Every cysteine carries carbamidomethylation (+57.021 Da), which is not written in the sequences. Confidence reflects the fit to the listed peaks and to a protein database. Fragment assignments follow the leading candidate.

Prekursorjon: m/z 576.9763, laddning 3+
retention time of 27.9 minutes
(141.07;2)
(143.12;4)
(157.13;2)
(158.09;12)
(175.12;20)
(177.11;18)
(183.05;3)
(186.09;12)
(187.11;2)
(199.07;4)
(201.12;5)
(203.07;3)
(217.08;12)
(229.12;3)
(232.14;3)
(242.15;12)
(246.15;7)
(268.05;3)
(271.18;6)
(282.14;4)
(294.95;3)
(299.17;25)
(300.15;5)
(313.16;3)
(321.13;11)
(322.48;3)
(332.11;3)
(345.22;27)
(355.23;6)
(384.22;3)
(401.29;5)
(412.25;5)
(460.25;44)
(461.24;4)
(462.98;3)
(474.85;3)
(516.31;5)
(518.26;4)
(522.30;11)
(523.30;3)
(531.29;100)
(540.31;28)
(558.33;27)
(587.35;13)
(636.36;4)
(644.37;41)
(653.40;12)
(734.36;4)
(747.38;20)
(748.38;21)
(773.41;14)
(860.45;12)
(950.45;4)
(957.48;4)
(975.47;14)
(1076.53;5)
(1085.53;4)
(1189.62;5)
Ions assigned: {"a2": 158.09, "y1": 175.12, "b2": 186.09, "internal TD-H2O": 199.07, "internal DS": 203.07, "internal TD": 217.08, "internal LQ": 242.15, "y2": 246.15, "a3": 271.18, "b3-NH3": 282.14, "b3": 299.17, "internal IAD": 300.15, "internal DSQ(deam)": 332.11, "y3": 345.22, "internal LLQ": 355.23, "b4": 412.25, "y4": 460.25, "b5-H2O": 522.30, "y5": 531.29, "b5": 540.31, "y6": 644.37, "b6": 653.40, "y7": 773.41, "y8": 860.45, "y9-H2O": 957.48, "y9": 975.47, "y10": 1076.53, "b10": 1085.53, "y11": 1189.62}
Top candidate: NALLQLTDSQ(deam)IADVAR
Probability: 0.99
Mods: deamidation on Q10
Precursor mass error: +1.0 ppm
Share of listed intensity explained: 71%
Bond coverage: 14 of 15
Protein: U5 small nuclear ribonucleoprotein 200 kDa helicase (SNRNP200, O75643)
Position in protein: 1994-2009
Protein's organism: Homo sapiens
Order not shown by the fragments: N1-A2

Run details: Sampled organism(s): Homo sapiens. The proteins underwent trypsin digestion. Dissociation method: HCD.